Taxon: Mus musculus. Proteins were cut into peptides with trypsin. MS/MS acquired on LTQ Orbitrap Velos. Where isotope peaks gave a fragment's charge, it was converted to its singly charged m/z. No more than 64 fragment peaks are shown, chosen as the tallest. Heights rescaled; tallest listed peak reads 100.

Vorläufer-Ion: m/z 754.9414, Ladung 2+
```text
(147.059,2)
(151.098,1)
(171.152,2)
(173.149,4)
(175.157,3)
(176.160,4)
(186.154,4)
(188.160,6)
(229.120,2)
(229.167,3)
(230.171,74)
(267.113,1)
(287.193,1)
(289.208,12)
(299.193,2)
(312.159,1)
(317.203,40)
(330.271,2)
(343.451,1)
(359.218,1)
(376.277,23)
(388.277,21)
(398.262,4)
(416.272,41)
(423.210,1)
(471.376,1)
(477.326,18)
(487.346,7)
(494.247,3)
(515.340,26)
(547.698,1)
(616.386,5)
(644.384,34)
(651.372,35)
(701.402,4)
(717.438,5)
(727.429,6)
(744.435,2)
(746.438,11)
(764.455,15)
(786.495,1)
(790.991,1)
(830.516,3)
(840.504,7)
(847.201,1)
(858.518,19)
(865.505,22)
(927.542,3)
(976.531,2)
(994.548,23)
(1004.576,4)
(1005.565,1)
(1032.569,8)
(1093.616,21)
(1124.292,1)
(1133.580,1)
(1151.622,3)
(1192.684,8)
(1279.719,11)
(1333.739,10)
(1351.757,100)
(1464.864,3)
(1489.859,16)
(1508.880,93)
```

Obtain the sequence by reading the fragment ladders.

Given a precursor m/z of 754.9414 and a charge of 2+, the neutral mass equals 1507.868 Da.

Reading from the C-terminal end, the y series starts at water plus a proton (19.018):
y1 376.277: +357.259 = K(+229.16)
y2 477.326: +101.049 = T
y3 651.372: +174.046 = C(+71.04)
y4 764.455: +113.083 = L/I
y5 865.505: +101.050 = T
y6 994.548: +129.043 = E
y7 1093.616: +99.068 = V
y8 1192.684: +99.068 = V
How far from the last y ion to MH+? 316.19 = S with the terminal +229.16

Series: b; read from: N-terminus; start: a proton (1.007):
b1 317.203: +316.196 = S with the terminal +229.16
b2 416.272: +99.069 = V
b3 515.340: +99.068 = V
b4 644.384: +129.044 = E
b6 858.518: +214.134 = a mass that would fit L/I + T
b7 1032.569: +174.051 = C(+71.04)
Delta (MH+ - H2O - last b): 458.30 = a mass that would fit K(+229.16) + T

Answer: the peptide is [TMT6plex]-SVVETLC[Propionamide]TK[TMT6plex], with calculated mass 1507.869 Da. The masses do not tell L from I, so that choice is not read from the ladders.

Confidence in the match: 99%
What each peak is: 376.28 (y1+), 477.33 (y2+), 651.37 (y3+), 764.46 (y4+), 865.51 (y5+), 994.55 (y6+), 1093.62 (y7+), 1192.68 (y8+), 317.20 (b1+), 416.27 (b2+), 515.34 (b3+), 644.38 (b4+), 858.52 (b6+), 1032.57 (b7+), 976.53 (y6-H2O+), 398.26 (b2-H2O+), 840.50 (b6-H2O+), 289.21 (a1+), 388.28 (a2+), 487.35 (a3+), 616.39 (a4+), 830.52 (a6+), 746.44 (prec-NH3++), 1508.88 (prec+), 229.12 (int(VE)), 230.17 (intact tag)